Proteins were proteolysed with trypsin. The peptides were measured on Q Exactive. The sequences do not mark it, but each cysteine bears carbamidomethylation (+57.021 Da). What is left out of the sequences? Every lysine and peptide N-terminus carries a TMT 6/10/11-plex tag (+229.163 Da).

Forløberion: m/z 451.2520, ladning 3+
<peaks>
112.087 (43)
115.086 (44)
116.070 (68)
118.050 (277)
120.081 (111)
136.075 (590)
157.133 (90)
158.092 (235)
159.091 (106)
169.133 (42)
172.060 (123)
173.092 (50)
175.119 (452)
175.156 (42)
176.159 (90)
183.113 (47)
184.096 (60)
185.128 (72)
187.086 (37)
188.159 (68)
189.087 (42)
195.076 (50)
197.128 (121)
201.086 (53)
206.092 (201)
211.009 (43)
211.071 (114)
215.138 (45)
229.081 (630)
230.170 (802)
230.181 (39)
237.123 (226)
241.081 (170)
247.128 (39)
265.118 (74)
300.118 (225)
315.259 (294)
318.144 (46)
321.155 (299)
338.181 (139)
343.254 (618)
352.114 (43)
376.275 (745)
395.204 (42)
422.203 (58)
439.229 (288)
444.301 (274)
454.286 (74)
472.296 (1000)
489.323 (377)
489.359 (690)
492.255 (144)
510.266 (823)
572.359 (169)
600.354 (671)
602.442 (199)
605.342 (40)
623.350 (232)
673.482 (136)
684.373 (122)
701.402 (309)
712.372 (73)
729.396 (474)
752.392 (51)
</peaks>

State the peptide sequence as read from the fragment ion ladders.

Precursor neutral mass is 1350.734 Da (m/z 451.2520, charge state 3+).

For the y series, read from the C-terminus and start from water plus a proton (19.018):
y1 175.119: +156.101 = R
y2 338.181: +163.062 = Y
y3 439.229: +101.048 = T
y4 510.266: +71.037 = A
y5 623.350: +113.084 = L/I
y6 752.392: +129.042 = E
Interval from the last y ion to the full peptide (MH+): 599.35 = a gap of unknown composition

b series, N-terminal residue first, counted from a proton (1.007):
b1 343.254: +342.247 = L/I with the terminal +229.16
b2 472.296: +129.042 = E
b3 600.354: +128.058 = Q
b4 729.396: +129.042 = E

Matched to LEQEIATYR, 1350.735 Da calc. Note that the steps do not separate L from I.

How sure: high
Matched peaks:
112.087	immonium R-NH3
136.075	immonium Y
157.133	int(IA-CO)
158.092	y1-NH3
173.092	int(AT)
175.119	y1
185.128	int(IA)
230.170	tag ion
237.123	int(TY-CO)
265.118	int(TY)
315.259	a1
321.155	y2-NH3
338.181	y2
343.254	b1
422.203	y3-NH3
439.229	y3
444.301	a2
454.286	b2-H2O
472.296	b2
492.255	y4-H2O
510.266	y4
572.359	a3
600.354	b3
605.342	y5-H2O
623.350	y5
701.402	a4
712.372	b4-NH3
729.396	b4
752.392	y6